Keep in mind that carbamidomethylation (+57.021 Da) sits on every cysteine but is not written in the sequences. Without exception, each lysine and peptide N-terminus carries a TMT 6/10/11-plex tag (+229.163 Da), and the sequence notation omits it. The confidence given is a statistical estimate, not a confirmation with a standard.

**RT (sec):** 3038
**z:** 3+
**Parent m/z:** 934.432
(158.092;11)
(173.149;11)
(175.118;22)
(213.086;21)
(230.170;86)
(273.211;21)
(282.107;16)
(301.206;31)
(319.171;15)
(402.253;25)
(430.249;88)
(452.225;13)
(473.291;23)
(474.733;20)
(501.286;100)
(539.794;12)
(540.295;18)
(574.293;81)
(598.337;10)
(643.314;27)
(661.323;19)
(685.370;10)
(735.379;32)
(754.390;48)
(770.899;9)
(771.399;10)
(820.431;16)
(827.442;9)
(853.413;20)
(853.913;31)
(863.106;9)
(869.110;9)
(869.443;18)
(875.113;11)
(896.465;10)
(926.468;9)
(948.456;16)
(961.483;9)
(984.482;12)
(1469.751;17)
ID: AEAPSS(+79.97)PDVAPAGKEDS(+79.97)PSASGR, probability 98%
Modifications: phosphorylation on S6 and phosphorylation on S17
Elemental formula: C105[13C]8H185N29[15N]2O47P2
Monoisotopic mass: 2800.2723 Da
Intensity explained: 74%
Bond coverage: 8 of 22
From protein: PHD and RING finger domain-containing protein 1 (PHRF1, Q9P1Y6)
Residues: 1355-1377
Organism: Homo sapiens
Neutral mass: 2800.274 Da
Stretches of unproven order: S6-S17, P18-A20, S21-G22
Labelled peaks: 501.29 b3, 430.25 b2, 230.17 cleaved tag, 574.29 y6, 754.39 b6-H3PO4, 735.38 y13-H3PO4++, 301.21 b1, 643.31 y7-H3PO4, 402.25 a2, 473.29 a3, 175.12 y1, 273.21 a1, 213.09 int PD, 1469.75 y13-H3PO4, 820.43 y15-H3PO4++, 319.17 y3, 158.09 y1-NH3, 598.34 b4, 685.37 b5, 771.40 y14-H3PO4++ isotope, 827.44 int PAGKED, 770.90 y14-H3PO4++, 926.47 y17-H3PO4++

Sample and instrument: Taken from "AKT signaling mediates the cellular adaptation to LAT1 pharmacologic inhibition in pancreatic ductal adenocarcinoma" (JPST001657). The sample was sourced from Homo sapiens. Proteins were cut into peptides with trypsin. Recorded on Q Exactive.